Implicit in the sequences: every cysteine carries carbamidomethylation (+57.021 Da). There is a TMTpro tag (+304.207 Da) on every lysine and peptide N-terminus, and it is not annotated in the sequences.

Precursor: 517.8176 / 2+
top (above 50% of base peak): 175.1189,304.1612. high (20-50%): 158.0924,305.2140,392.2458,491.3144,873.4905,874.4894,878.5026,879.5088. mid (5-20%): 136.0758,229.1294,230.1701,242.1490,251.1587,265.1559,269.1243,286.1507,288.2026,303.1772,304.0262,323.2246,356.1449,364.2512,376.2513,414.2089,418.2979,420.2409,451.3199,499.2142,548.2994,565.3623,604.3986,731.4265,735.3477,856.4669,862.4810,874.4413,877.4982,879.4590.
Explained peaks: y1 = 175.1189, y3 = 303.1772, b1 = 392.2458, b2 = 491.3144, b3 = 604.3986, y1-NH3 = 158.0924, y2-NH3 = 229.1294, y3-NH3 = 286.1507, y4-NH3 = 414.2089, a1 = 364.2512, tag ion = 305.2140
Peptide: SVLQGAR
Assignment confidence: 0.99
Other candidates: none
Formula: C38[13C]7H80N12[15N]2O13; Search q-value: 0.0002; Protein match: Hydroxyproline dehydrogenase (Prodh2, Q2V057); Location: 431-437; Order taken from the database: G5-A6

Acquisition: The sample was prepared from Rattus norvegicus. Conditions of this sample: strain: Wistar (RjHan:WI), male; material: liver; fraction: 2. The digestion used trypsin. Precursors were fragmented using HCD; instrument: Q Exactive HF.